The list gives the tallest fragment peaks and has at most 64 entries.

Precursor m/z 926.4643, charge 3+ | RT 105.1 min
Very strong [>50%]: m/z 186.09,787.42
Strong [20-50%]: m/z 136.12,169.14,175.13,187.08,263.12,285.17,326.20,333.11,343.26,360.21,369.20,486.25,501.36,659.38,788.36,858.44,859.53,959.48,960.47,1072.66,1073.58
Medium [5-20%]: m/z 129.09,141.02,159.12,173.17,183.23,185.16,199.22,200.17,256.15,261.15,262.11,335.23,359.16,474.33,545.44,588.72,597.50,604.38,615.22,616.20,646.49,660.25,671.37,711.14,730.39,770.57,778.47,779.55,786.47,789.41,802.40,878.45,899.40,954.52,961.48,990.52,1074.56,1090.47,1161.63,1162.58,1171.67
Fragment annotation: b2 (186.09) | y8 (787.42) | y10 (959.48) | b2-NH3 (169.14) | y9 (858.44) | y11 (1072.66) | y6 (659.38) | y8 isotope (788.36) | b3 (285.17) | y3 (343.26) | y1 (175.13) | y3-NH3 (326.20) | y9 isotope (859.53) | Imm-Y (136.12) | b7 (671.37) | y4 (474.33) | b11 (1161.63) | y7 (730.39) | y6 isotope (660.25) | y12 (1171.67) | b11 isotope (1162.58) | b9 (899.40)
Leading candidate: ANVPASMVEYVIM(ox)GQVLTAGAGQMPAR
Conf.: 0.98
Modified residues: oxidation on M13
Elemental formula: C119H197N33O37S3
Protein match: Probable acetyl-CoA acetyltransferase (MSMEG_4920, A0R1Y7)
Residues: 37-63
Protein's organism: Mycolicibacterium smegmatis
Precursor neutral mass: 2776.371 Da

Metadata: The specimen is from Mycolicibacterium smegmatis. Recorded for this sample: material: whole cells; medium: Middlebrook 7H9; time: mid-exponential phase (OD600 0.8); genotype: wild type. Proteolysis was carried out with trypsin. Acquisition was done on Orbitrap Fusion. Fragments were measured at unit resolution, so match them within 0.5 m/z.